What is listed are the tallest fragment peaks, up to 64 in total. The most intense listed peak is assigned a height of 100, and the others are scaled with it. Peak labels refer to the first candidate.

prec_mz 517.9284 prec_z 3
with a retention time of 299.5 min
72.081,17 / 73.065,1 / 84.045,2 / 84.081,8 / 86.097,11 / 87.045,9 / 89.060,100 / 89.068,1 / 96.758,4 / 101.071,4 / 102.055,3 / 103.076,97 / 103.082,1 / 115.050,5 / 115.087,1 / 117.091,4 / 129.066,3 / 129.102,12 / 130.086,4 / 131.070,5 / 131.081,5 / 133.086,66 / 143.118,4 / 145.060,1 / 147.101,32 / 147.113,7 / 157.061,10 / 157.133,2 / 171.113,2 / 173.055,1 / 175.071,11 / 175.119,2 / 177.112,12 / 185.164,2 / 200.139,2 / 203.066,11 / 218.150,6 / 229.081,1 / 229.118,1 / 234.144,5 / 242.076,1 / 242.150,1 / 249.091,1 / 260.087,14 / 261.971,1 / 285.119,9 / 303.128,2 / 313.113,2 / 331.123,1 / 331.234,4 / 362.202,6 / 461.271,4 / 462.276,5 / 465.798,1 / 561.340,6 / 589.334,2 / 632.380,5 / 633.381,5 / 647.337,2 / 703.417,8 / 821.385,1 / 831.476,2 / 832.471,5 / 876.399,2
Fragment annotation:
147.11	y1
234.14	y2
362.20	y4
461.27	y5
647.34	y7
876.40	y10
589.33	b5
129.10	y1-H2O
130.09	y1-NH3
72.08	immonium V
84.05	immonium E-H2O
84.08	immonium K-NH3
86.10	immonium L/I
102.06	immonium E
Best match: KITM(ox)VSGGDGEVGASK
Confidence in the match: 90%
Chemical formula: C63H110N18O25S; Monoisotopic mass: 1550.7610 Da; Error: +1.5 ppm; Explained intensity: 15%; Bonds covered: 7 of 15; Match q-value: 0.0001; Protein: Band 7 domain-containing protein (TRIADDRAFT_21614, B3RP39)
Probably co-isolated: SDGAAAVMLAK (2+), giving b2 203.07, y2 218.15, b3 260.09, b4 331.12, y3 331.23, y4 462.28, y5 561.34, y6 632.38, y7 703.42, y9 831.48

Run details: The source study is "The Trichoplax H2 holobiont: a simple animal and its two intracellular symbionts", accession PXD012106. The sample material stems from Trichoplax sp. H2. The sample: material: whole animals. Proteins were cut into peptides with trypsin. The spectra come from Q Exactive, and fragmentation was by HCD.